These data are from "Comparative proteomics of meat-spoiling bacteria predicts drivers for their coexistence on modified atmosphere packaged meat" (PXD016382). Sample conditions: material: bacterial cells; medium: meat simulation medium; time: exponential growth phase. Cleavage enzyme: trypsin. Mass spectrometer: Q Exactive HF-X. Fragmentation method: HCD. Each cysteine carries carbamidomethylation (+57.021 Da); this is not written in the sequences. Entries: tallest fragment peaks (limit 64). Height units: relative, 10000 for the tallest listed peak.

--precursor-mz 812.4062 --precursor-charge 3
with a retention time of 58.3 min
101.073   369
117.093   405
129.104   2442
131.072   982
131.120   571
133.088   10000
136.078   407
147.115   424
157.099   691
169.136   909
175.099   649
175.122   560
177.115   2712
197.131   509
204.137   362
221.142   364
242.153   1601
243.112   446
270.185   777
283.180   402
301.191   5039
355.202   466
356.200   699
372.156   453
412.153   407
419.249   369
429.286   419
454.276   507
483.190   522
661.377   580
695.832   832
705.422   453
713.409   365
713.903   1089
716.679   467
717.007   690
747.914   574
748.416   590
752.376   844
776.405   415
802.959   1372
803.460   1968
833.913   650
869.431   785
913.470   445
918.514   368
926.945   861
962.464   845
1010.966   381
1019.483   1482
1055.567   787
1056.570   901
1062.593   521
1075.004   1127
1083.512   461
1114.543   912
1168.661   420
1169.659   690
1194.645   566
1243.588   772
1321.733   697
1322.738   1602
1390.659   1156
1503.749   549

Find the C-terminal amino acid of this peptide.
Arginine, written R.

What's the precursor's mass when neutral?
Mass (neutral) 2434.197 Da, computed as (m/z − 1.00728) × 3.

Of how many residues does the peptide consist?
Residue count: 21.

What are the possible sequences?
GVIQNADAYLFESNHDLEMLR (prob. 99%)

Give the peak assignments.
129.10 is a2, 1019.48 is y17²⁺, 1390.66 is y11, 1075.00 is y18-NH3²⁺, 1114.54 is y9, 926.95 is y15²⁺, 962.46 is y16²⁺, 752.38 is y12²⁺, 695.83 is y11²⁺, 869.43 is y14²⁺, 270.19 is b3, 1243.59 is y10, 356.20 is internal IQN, 157.10 is b2, 833.91 is y13²⁺, 661.38 is y5, 175.12 is y1, 1503.75 is y12, 1083.51 is y18²⁺, 372.16 is internal NADA, 913.47 is y7, 776.41 is y6, 136.08 is immonium Y, 1010.97 is y17-NH3²⁺, 101.07 is immonium Q, 419.25 is y3

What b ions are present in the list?
b2 and b3.

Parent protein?
MBL fold metallo-hydrolase (MX635_12465, A0AAW8RG79, Carnobacterium divergens), residues 161 to 181; the same sequence is also encoded elsewhere (other genes: 1).

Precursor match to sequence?
The m/z should be 812.3935 in theory, so the error is +15.6 ppm.

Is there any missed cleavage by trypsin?
No.